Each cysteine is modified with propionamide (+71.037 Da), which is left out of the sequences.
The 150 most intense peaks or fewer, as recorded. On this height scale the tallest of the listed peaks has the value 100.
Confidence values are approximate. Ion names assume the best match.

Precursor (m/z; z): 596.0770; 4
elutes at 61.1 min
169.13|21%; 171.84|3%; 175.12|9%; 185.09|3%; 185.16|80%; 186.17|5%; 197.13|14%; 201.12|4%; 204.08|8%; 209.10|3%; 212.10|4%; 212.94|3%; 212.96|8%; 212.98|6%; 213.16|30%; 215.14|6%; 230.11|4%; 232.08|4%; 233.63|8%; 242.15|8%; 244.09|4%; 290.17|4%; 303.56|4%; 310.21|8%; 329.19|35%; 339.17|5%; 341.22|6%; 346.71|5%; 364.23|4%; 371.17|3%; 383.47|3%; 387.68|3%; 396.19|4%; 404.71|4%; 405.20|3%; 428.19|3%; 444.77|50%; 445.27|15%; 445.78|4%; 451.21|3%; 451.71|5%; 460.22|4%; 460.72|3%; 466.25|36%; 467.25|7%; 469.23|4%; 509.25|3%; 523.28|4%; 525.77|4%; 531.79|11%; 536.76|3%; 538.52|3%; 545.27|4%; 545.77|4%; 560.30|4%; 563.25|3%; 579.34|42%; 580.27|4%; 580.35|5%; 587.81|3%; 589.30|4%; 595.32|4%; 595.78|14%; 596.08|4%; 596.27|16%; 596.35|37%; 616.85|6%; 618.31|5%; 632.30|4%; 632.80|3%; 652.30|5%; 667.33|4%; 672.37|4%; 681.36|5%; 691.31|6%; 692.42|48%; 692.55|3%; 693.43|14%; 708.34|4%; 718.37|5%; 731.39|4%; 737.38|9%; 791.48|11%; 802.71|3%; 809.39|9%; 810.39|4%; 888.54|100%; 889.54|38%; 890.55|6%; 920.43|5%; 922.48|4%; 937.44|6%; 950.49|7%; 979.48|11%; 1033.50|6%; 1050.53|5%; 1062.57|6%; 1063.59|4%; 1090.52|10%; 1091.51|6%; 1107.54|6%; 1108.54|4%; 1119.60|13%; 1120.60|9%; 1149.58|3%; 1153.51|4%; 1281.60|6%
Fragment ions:
175.12,y1 +R
329.19,y3 +PG
466.25,y4 +H
233.63,y4 2+
579.34,y5 +I
290.17,y5 2+
692.42,y6 +I
346.71,y6 2+
791.48,y7 +V
888.54,y8 +P
444.77,y8 2+
1062.57,y9 +C
531.79,y9 2+
1119.60,y10 +G
560.30,y10 2+
616.85,y11 2+ +L
731.39,y13 2+ +TQ
213.16,b2 +VL
341.22,b3 +Q
1149.58,b11
523.28,y9-NH3 2+
672.37,y12-NH3 2+
185.16,a2
596.08,precursor 4+
169.13,int PV-CO
197.13,int PV
204.08,int GC-CO
209.10,int AH
212.10,int QT-H2O
230.11,int QT
232.08,int GC
242.15,int LQ
310.21,int PVI
364.23,int IIH
371.17,int CPV
428.19,int GCPV
186.17,a2 13C
445.27,y8 2+ 13C
445.78,y8 2+ 13C2
467.25,y4 13C
693.43,y6 13C
889.54,y8 13C
890.55,y8 13C2
1120.60,y10 13C
Shortlist:
1. VLQATAHAQTQLGCPVIIHPGR | 0.99
PTMs: only the fixed ones; Chemical formula: C104H173N33O29S; Monoisotopic mass: 2380.2798 Da; Error: -0.4 ppm; Backbone bonds with an ion: 13 of 21; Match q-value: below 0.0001; From protein: N-acetyltaurine hydrolase (PTER, A6QLJ8); Position in protein: 183-204; Protein's organism: Bos taurus

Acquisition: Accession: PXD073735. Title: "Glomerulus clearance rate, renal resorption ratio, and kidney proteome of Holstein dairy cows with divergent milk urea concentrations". Sample: Bos taurus. Conditions of this sample: strain: German Holstein; material: kidney cortex and medulla; medium: total mixed ration, 15% crude protein. Protein cleavage by trypsin. The experiment used Q Exactive HF as its mass spectrometer.